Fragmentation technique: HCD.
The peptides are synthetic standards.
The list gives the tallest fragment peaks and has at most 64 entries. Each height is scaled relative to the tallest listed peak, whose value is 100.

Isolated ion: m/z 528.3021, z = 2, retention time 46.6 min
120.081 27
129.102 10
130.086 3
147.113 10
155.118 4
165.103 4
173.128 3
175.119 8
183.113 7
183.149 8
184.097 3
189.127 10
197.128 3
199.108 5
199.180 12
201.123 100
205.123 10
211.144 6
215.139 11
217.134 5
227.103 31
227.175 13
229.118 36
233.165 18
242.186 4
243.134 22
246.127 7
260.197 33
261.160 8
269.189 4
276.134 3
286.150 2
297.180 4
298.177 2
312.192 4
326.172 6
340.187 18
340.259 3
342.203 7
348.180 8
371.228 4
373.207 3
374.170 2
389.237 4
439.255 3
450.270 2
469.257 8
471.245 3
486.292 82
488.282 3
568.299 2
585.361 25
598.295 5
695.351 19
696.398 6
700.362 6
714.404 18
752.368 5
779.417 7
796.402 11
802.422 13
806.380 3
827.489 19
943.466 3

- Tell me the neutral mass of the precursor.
  Evaluating 2 × (m/z − 1.00728) gives 1054.590 Da.

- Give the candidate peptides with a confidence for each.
  DLLEVPEIK, 99%

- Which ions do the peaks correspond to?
  201.123 is a2, 486.292 is y4, 229.118 is b2, 260.197 is y2, 227.103 is internal PE, 585.361 is y5, 243.134 is internal LE, 827.489 is y7, 340.187 is internal PEI, 714.404 is y6, 227.175 is internal LL, 199.180 is internal LL-CO, 796.402 is b7, 215.139 is internal LE-CO, 129.102 is y1-H2O, 147.113 is y1, 342.203 is b3, 696.398 is y6-H2O, 326.172 is internal EVP, 199.108 is internal PE-CO, 242.186 is y2-H2O, 371.228 is y3-H2O, 389.237 is y3, 197.128 is internal VP, 130.086 is y1-NH3, 439.255 is internal LEVP, 471.245 is b4

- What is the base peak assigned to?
  Peak m/z 201.123 -> a2: the first 2 residues (DL), charge 1+, minus CO.

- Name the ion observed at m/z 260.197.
  Peak m/z 260.197 -> y2: the last 2 residues (IK), charge 1+.